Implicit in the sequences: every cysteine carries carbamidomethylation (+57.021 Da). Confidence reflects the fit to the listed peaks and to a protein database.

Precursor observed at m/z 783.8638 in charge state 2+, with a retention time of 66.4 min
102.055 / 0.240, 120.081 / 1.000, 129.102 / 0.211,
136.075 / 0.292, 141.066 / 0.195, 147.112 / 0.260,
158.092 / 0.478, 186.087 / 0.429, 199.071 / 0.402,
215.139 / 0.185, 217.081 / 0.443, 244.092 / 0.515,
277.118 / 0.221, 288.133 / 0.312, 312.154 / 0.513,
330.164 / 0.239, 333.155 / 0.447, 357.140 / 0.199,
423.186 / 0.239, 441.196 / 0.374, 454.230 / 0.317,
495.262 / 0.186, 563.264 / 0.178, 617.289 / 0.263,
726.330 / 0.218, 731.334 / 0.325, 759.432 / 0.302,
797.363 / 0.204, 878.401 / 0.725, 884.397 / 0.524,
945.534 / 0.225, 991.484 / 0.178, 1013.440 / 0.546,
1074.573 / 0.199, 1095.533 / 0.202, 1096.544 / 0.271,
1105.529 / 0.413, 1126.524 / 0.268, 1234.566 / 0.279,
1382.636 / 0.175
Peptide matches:
* [Gln->pyro-Glu]-QISELESAYDTAEK 0.99
Molecular formula: C67H103N15O28 | Calculated mass: 1565.7097 Da | Error: +2.1 ppm | Matched intensity: 33% | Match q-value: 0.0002 | Protein: Major antigen-like (LOC116302485, A0A6P8ILG1) | Stretches of unproven order: Q1-S3, D10-E13
Annotated peaks:
Imm-E: 102.055
y1-H2O: 129.102
Imm-Y: 136.075
y1: 147.112
b3: 312.154
y3-NH3: 330.164
b4-H2O: 423.186
b4: 441.196
y5: 563.264
y6: 726.330
y7: 797.363
y8: 884.397
y9: 1013.440
y10: 1126.524

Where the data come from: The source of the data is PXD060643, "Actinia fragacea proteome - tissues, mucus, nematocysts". The sample is from Actinia fragacea. Conditions of this sample: extract: SDT buffer protein extract, trypsin digest. Proteolytic enzyme: trypsin. Tandem mass spectra were obtained on Q Exactive HF.